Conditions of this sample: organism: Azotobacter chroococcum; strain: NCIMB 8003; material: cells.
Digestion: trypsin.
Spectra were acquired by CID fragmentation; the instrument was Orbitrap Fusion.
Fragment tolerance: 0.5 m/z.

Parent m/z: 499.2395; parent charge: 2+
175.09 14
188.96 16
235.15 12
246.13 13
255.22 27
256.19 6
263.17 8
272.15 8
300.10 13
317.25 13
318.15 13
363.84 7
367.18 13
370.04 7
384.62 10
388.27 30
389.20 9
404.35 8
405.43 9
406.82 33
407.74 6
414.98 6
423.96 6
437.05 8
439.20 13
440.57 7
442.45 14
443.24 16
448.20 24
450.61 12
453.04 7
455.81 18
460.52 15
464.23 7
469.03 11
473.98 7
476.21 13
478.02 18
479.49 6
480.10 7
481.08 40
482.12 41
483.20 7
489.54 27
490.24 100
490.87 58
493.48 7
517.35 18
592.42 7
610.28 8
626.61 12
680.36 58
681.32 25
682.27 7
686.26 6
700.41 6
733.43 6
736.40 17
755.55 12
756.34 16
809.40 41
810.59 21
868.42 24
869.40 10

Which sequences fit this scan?
1) STEYEAAAR 99%

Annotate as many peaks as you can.
490.24 is precursor-H2O++; 680.36 is y(6)+; 809.40 is y(7)+; 481.08 is b(4)+; 388.27 is y(4)+; 810.59 is y(7)+ 13C; 517.35 is y(5)+; 455.81 is y(8)++; 175.09 is y(1)+; 300.10 is b(3)-H2O+; 317.25 is y(3)+; 318.15 is b(3)+; 246.13 is y(2)+; 405.43 is y(7)++; 389.20 is y(4)+ 13C; 610.28 is b(5)+; 464.23 is b(4)-NH3+

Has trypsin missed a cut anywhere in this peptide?
No missed sites.